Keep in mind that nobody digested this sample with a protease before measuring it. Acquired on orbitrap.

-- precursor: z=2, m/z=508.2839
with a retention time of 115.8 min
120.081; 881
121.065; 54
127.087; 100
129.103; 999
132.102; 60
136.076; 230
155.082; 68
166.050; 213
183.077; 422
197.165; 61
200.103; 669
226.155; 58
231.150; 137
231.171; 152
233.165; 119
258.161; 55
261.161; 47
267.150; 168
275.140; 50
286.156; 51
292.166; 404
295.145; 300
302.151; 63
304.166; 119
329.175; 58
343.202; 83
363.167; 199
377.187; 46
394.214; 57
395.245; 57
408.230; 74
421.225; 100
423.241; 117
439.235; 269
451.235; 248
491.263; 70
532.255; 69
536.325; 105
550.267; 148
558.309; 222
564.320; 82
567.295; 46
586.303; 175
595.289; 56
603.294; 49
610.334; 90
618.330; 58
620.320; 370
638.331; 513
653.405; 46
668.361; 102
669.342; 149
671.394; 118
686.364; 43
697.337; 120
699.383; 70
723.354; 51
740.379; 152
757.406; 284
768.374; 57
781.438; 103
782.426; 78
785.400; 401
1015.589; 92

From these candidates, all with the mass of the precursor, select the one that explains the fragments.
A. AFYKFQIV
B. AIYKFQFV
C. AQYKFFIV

AQYKFFIV, labeled C.

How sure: 95%
Assignments:
120.081  imm F
200.103  b2+
638.331  b5+
183.077  b2-NH3+
785.400  b6+
620.320  b5-H2O+
757.406  a6+
439.235  int. YKF
136.076  imm Y
363.167  b3+
586.303  int. YKFF
231.171  y2+
423.241  int. KFF
536.325  int. KFFI
610.334  a5+
408.230  int. FFI
491.263  b4+
768.374  b6-NH3+
567.295  int. QYKF
653.405  y5+